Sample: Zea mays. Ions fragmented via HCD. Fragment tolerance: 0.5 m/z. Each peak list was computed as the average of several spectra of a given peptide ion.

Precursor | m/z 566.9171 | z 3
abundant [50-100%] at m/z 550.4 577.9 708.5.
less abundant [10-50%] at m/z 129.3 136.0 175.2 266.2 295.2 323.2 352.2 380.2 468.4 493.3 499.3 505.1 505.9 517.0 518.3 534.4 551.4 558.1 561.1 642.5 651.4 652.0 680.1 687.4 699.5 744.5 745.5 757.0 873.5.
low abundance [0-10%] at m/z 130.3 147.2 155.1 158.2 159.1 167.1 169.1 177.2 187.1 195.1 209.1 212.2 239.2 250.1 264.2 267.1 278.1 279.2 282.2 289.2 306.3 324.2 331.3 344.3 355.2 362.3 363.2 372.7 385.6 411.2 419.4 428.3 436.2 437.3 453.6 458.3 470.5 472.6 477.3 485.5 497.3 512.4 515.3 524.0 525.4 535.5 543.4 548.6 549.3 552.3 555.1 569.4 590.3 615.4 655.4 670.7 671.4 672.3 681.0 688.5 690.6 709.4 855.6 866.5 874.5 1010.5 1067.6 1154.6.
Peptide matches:
#1 EGPGGFSGHEGHGGFGGR | 99%
PTMs: none
Explained intensity: 60%
Residues the ladder does not order: none
Assigned peaks: y1-NH3 = 158.2, y1 = 175.2, b2 = 187.1, b3-H2O = 266.2, y3 = 289.2, b4-H2O = 323.2, y8++ = 372.7, b5-H2O = 380.2, y9-H2O++ = 428.3, y4 = 436.2, y9++ = 437.3, y5 = 493.3, y16+++ = 505.1, y17+++ = 524.0, y11++ = 534.4, y6 = 550.4, y6 M+1 = 551.4, parent-H2O+++ = 561.1, y12++ = 577.9, y13-H2O++ = 642.5, y13++ = 651.4, y14++ = 680.1, y7 = 687.4, y7 M+1 = 688.5, y15-H2O++ = 699.5, y15++ = 708.5, y8 = 744.5, y8 M+1 = 745.5, y16++ = 757.0, y9 = 873.5, y9 M+1 = 874.5, y10 = 1010.5, y11 = 1067.6, y12 = 1154.6